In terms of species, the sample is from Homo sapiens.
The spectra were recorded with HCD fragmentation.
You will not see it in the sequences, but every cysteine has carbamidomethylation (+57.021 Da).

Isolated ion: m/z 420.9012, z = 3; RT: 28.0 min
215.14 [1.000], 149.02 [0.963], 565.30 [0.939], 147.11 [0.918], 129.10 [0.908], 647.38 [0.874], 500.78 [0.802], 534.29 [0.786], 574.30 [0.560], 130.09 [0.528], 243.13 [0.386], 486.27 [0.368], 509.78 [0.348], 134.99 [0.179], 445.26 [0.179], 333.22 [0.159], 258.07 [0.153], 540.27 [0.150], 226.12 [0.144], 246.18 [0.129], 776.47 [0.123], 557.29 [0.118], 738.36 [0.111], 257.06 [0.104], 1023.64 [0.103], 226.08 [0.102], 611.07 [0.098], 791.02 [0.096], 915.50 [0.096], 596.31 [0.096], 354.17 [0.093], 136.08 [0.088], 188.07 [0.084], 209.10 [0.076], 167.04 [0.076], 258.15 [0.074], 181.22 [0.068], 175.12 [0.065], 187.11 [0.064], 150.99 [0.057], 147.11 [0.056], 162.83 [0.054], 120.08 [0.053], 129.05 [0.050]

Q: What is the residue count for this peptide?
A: Length: 11 residues.

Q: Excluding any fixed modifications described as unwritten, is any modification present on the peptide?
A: No modification to report.

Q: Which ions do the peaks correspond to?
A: 147.11 = y_1 +K | 246.18 = y_2 +V | 333.22 = y_3 +S | 534.29 = y_5 +NS | 647.38 = y_6 +I | 445.26 = y_8++ +NK | 509.78 = y_9++ +E | 574.30 = y_10++ +E | 243.13 = b_2 +LE | 129.10 = y_1-H2O | 130.09 = y_1-NH3 | 500.78 = y_9-H2O++ | 565.30 = y_10-H2O++ | 354.17 = b_3-H2O | 596.31 = b_5-H2O | 215.14 = a_2 | 187.11 = internal-SV

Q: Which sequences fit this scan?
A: LEENKINSSVK 99%

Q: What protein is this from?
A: RalBP1-associated Eps domain-containing protein 1 (REPS1, Q96D71), residues 492 to 502.

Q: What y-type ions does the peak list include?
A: y1, y2, y3, y5, y6, y8, y9 and y10.